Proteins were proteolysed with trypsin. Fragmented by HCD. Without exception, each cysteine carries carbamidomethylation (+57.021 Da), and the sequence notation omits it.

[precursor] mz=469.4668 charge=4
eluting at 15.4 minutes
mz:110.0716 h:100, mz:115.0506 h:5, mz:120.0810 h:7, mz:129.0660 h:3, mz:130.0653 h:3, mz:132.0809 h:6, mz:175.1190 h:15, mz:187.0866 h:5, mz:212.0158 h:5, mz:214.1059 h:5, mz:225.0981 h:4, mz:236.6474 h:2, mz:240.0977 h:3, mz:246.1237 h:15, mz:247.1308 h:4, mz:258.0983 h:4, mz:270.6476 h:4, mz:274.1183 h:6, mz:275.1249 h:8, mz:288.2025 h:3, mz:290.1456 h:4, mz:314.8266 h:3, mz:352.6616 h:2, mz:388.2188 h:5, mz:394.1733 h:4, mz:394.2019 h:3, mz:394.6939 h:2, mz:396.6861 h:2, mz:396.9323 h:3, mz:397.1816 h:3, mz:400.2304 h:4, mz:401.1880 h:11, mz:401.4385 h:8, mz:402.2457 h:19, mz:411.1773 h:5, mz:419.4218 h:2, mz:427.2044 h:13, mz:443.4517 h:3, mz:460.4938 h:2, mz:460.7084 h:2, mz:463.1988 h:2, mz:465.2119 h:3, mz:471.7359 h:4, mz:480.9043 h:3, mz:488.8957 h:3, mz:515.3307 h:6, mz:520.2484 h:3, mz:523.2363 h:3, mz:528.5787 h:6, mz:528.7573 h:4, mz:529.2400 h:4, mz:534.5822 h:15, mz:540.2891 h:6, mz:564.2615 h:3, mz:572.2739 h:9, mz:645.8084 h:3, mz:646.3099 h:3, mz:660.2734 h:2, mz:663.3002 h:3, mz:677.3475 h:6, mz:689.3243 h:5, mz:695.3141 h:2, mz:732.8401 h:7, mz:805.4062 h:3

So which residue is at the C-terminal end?
Arginine, written R.

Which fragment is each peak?
y1 +R (175.1190), y2 +D (290.1456), y3 +H (427.2044), y3++ (214.1059), y4 +L (540.2891), y4++ (270.6476), y5 +H (677.3475), y6 +Q (805.4062), y7++ +H (471.7359), y7+++ (314.8266), y8++ +N (528.7573), y9++ +S (572.2739), y10++ +F (645.8084), y11++ +S (689.3243), y12++ +S (732.8401), y12+++ (488.8957), y13+++ +H (534.5822), y13++++ (401.1880), b2 +SW (274.1183), b3 +H (411.1773), b13+++ (529.2400), y6-H2O++ (394.2019), y6-NH3++ (394.6939), y8-NH3++ (520.2484), a2 (246.1237), prec-NH3++++ (465.2119), internal HS (225.0981), imm H (110.0716), imm F (120.0810), y13++++ isotope (401.4385), y10++ isotope (646.3099)

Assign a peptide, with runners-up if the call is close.
SWHSSFSNHQHLHDR
Probability: 99%